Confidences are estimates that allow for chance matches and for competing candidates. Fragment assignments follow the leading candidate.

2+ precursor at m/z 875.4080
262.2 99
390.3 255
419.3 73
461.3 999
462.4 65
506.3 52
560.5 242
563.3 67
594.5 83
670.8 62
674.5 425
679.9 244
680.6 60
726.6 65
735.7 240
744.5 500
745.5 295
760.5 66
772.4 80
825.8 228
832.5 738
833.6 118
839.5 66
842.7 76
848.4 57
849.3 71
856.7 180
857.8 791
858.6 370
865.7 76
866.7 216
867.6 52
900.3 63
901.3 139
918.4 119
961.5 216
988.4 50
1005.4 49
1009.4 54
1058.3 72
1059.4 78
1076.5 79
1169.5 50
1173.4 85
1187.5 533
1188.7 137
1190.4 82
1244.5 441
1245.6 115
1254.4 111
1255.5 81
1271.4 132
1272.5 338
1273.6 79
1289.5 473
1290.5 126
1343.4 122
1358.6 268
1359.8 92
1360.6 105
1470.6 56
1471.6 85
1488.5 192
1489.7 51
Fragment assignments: 262.2 is y(2), 390.3 is y(3), 461.3 is y(4), 560.5 is y(5), 674.5 is y(6), 832.5 is y(8), 961.5 is y(9), 1187.5 is y(11), 594.5 is y(11)²⁺, 1244.5 is y(12), 1358.6 is y(13), 679.9 is y(13)²⁺, 744.5 is y(14)²⁺, 825.8 is y(15)²⁺, 506.3 is b(4), 563.3 is b(5), 918.4 is b(8), 1005.4 is b(9), 1076.5 is b(10), 1190.4 is b(11), 1289.5 is b(12), 1360.6 is b(13), 1488.5 is b(14), 1169.5 is y(11)-H2O, 772.4 is b(7)-NH3, 900.3 is b(8)-H2O, 901.3 is b(8)-NH3, 988.4 is b(9)-NH3, 1058.3 is b(10)-H2O, 1059.4 is b(10)-NH3, 1173.4 is b(11)-NH3, 1271.4 is b(12)-H2O, 1471.6 is b(14)-NH3, 866.7 is p-H2O²⁺, 462.4 is y(4) 13C, 833.6 is y(8) 13C, 1188.7 is y(11) 13C, 1245.6 is y(12) 13C, 1290.5 is b(12) 13C, 1359.8 is y(13) 13C, 1489.7 is b(14) 13C
Sequence: VYENGPEESANVAQSR
Confidence in the match: 0.99
Elemental formula: C72H112N22O29
Explained intensity: 71%
Bond coverage: 13 of 15
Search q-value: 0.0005
Precursor neutral mass: 1748.801 Da
Stretches of unproven order: P6-E7, S15-R16

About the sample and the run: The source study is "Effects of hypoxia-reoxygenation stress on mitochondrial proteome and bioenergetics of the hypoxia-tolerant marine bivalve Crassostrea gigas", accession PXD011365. The sample comes from Magallana gigas. Recorded for this sample: material: gill mitochondria. Protease for the digest: trypsin. Fragmentation = CID. Fragment m/z values are accurate only to about 0.5.